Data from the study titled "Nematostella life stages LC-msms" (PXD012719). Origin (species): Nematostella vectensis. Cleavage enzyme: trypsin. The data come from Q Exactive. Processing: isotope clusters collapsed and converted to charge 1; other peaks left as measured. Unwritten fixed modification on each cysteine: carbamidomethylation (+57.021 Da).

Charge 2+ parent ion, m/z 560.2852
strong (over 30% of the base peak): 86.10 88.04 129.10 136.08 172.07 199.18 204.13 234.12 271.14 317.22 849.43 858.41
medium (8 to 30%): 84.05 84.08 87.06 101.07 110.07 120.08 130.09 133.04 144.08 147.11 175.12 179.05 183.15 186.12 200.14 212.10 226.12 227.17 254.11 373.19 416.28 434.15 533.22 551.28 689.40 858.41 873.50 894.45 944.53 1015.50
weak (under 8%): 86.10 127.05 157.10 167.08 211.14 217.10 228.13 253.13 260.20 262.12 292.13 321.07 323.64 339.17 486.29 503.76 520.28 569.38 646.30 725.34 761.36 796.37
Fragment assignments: y1+ +K at 147.11; y2+ +G at 204.13; y3+ +I at 317.22; y4+ +V at 416.28; y6+ +CL at 689.40; y7+ +C at 849.43; b2+ +NG at 172.07; b3+ +V at 271.14; y1-H2O+ at 129.10; y1-NH3+ at 130.09; y2-H2O+ at 186.12; b3-H2O+ at 253.13; b3-NH3+ at 254.11; a1+ at 87.06; a2+ at 144.08; precursor-H2O++ at 551.28; internal GV at 157.10; internal CC at 321.07; internal CLV at 373.19; internal CCL at 434.15; internal VCCL at 533.22; immonium K-NH3 at 84.08; immonium L/I at 86.10; immonium C(cam) at 133.04
Best hit: NGVCCLVIGK (very high)
Modified residues: only the fixed ones
Formula: C46H82N14O14S2
Explained intensity: 58%
Backbone bonds with an ion: 7 of 9
Order taken from the database: N1-G2, C5-L6